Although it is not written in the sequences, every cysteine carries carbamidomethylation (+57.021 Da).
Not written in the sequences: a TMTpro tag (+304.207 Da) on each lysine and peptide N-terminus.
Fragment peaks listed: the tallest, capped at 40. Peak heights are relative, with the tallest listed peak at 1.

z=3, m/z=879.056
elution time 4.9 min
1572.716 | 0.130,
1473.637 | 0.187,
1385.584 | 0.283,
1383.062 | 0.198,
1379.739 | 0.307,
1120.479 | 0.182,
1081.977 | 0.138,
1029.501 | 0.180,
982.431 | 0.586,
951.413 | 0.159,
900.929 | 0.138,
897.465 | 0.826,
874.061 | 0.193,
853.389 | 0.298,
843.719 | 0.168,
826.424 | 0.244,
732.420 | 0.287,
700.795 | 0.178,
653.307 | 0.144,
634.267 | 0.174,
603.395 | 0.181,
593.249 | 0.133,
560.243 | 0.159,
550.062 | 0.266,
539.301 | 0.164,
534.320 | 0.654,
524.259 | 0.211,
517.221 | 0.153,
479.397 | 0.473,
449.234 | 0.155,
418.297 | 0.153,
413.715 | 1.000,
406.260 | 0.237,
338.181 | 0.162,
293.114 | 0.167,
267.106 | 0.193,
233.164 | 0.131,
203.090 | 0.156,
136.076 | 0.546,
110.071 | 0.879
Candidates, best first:
1. TQYEAMASS(-h2o)NM(ox)HEAEEWYR [0.30]
2. TQYEAMAS(-h2o)SNM(ox)HEAEEWYR [0.30]
3. TQYEAM(ox)ASS(-h2o)NMHEAEEWYR [0.25]
4. another sequence or form [0.15]
Too few site-determining ions to place the modification firmly.
From protein: Glial fibrillary acidic protein (GFAP, P14136) | Species: Homo sapiens
Matched peaks, assuming the first: imm. H = 110.071 | b5+ = 897.465 | b2+ = 534.320 | y7+ = 982.431 | imm. Y = 136.076 | y6+ = 853.389 | y11-CH4SO+ = 1385.584 | b4+ = 826.424 | b1+ = 406.260 | y3+ = 524.259 | internal-HE = 267.106 | internal-YE = 293.114 | y2+ = 338.181 | y8++ = 560.243 | y4+ = 653.307

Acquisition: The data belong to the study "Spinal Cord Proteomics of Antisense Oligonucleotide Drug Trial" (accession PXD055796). The material is from Homo sapiens. Recorded for this sample: run type: fraction series; material: spinal cord tissue; extract: high-pH reversed-phase peptide fraction; fraction: 49. The digesting enzyme was trypsin. MS2 spectra: HCD, acquired on Orbitrap Astral.